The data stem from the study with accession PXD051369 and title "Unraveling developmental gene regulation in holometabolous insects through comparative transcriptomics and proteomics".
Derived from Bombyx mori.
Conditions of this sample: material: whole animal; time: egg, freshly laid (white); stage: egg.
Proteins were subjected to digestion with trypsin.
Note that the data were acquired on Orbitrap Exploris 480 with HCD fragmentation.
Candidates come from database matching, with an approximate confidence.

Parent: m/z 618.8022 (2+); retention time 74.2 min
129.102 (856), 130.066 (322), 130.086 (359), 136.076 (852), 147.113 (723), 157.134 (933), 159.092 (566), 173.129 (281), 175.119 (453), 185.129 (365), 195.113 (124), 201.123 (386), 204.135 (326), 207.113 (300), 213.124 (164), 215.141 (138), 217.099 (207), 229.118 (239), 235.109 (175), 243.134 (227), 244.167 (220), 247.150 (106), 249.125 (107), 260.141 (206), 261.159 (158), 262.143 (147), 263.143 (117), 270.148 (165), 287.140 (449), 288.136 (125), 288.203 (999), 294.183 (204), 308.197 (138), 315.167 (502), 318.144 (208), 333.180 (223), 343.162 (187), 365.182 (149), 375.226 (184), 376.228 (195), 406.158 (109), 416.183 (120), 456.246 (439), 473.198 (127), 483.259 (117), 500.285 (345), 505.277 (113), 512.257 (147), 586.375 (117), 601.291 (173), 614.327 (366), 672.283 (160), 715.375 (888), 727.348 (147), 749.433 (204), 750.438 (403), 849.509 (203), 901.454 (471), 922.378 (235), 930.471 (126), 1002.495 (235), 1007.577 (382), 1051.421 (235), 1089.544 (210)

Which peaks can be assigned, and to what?
mz,ion
175.119,y1
288.203,y2
500.285,y4
614.327,y5
715.375,y6
901.454,y7
1002.495,y8
1089.544,y9
235.109,b2
483.259,y4-NH3
217.099,b2-H2O
318.144,b3-H2O
207.113,a2
159.092,imm(W)

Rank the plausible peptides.
FSTWTNPDLR
Assignment confidence: 0.99
Lower-ranked matches: nothing close

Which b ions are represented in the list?
b2.

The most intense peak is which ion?
The ion y2 accounts for m/z 288.203: the last 2 residues (LR), charge 1+.

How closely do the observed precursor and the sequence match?
The computed m/z is 618.8040; the error is therefore -2.9 ppm.